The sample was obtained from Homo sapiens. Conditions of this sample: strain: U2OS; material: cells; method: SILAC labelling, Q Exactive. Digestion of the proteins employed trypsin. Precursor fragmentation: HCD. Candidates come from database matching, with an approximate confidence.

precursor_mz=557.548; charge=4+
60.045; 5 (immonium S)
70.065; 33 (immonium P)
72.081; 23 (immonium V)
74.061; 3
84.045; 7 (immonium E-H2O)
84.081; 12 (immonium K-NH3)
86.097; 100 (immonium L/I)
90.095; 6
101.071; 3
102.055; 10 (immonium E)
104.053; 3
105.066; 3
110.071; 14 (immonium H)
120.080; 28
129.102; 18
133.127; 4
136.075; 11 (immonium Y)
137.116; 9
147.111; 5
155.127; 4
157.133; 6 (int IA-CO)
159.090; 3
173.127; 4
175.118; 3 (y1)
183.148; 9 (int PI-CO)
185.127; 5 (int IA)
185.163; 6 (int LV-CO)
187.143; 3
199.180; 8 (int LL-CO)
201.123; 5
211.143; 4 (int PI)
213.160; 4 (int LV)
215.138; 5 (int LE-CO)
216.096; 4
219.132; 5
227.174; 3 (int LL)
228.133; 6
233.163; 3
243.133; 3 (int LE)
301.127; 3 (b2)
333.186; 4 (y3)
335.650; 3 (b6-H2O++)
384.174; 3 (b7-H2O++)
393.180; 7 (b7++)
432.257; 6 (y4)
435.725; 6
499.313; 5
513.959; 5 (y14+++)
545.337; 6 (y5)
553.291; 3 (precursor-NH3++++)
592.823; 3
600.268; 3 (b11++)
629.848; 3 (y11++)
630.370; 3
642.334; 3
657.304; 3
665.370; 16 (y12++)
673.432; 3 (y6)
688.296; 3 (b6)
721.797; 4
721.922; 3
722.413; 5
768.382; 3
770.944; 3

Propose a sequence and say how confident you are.
HYKDGSPIADDLLEKLVASR
Confidence in the match: 99%
Close rivals: none in contention